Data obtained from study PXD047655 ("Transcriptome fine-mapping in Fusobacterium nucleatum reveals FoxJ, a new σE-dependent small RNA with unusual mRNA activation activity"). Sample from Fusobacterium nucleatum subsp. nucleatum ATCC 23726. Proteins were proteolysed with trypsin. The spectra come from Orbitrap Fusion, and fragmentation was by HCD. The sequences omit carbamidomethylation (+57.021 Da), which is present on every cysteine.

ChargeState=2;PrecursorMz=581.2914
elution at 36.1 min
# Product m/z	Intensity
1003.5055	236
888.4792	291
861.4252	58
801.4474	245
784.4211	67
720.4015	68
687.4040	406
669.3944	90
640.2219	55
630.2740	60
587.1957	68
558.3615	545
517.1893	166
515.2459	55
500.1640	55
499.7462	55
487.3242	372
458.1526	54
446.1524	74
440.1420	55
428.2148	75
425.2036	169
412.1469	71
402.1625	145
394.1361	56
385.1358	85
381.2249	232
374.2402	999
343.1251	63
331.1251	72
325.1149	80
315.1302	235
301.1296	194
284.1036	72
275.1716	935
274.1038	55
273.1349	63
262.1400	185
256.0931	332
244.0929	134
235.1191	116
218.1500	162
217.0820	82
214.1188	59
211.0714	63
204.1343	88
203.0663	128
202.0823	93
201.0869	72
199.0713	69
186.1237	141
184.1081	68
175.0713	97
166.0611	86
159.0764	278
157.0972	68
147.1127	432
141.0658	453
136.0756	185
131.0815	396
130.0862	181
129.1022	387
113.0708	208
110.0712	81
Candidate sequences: {"GTDSNEAIVGAK": "99%"}
Formula: C47H80N14O20
Calculated monoisotopic mass: 1160.5673 Da
Explained intensity: 74%
Protein match: Peptidase S8/S53 domain-containing protein (HMPREF0397_1983, D5RFJ8)
Residues: 83-94
Species: Fusobacterium nucleatum
Precursor neutral mass: 1160.568 Da
Fragment assignments:
147.1127,y1
218.1500,y2
275.1716,y3
374.2402,y4
487.3242,y5
558.3615,y6
687.4040,y7
801.4474,y8
888.4792,y9
1003.5055,y10
159.0764,b2
274.1038,b3
129.1022,y1-H2O
130.0862,y1-NH3
669.3944,y7-H2O
784.4211,y8-NH3
141.0658,b2-H2O
256.0931,b3-H2O
343.1251,b4-H2O
458.1526,b5-NH3
587.1957,b6-NH3
131.0815,a2
157.0972,int. VG
175.0713,int. DS-CO
199.0713,int. TD-H2O
201.0869,int. EA
202.0823,int. SN
203.0663,int. DS
217.0820,int. TD
244.0929,int. NE
315.1302,int. NEA
331.1251,int. SNE
402.1625,int. SNEA
428.2148,int. NEAI
446.1524,int. DSNE